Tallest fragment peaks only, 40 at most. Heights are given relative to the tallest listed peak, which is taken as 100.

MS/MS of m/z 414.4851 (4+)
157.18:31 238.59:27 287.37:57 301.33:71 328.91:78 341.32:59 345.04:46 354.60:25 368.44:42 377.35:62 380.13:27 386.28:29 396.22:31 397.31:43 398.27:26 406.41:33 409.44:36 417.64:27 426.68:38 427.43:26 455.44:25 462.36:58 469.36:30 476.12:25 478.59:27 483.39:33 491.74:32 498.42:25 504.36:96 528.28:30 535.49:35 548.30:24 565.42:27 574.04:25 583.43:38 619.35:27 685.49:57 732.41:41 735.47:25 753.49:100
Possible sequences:
1. AIRYPMAVGLNKGHK (0.99)
Calculated mass: 1653.9137 Da | Source protein: 60S ribosomal protein L36 (RPL36, A0A6J0SP08) | Observed mass: 1653.911 Da | Order taken from the database: A1-Y4, G9-L10, K12-K15
Ions assigned:
469.36 → y(4)
583.43 → y(5)
753.49 → y(7)
377.35 → y(7)^2
426.68 → y(8)^2
462.36 → y(9)^2
504.36 → b(4)
301.33 → b(5)^2
732.41 → b(6)
565.42 → y(5)-H2O
157.18 → a(2)
341.32 → b(3) or y(3)

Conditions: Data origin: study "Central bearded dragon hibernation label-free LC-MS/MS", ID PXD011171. Sample species: Pogona vitticeps. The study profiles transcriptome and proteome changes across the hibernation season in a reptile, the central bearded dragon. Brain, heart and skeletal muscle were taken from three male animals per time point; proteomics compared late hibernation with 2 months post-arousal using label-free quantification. Peptides were produced with trypsin as the protease. Analysis was carried out on Orbitrap Fusion Lumos. MS2 resolution: low (0.5 m/z tolerance).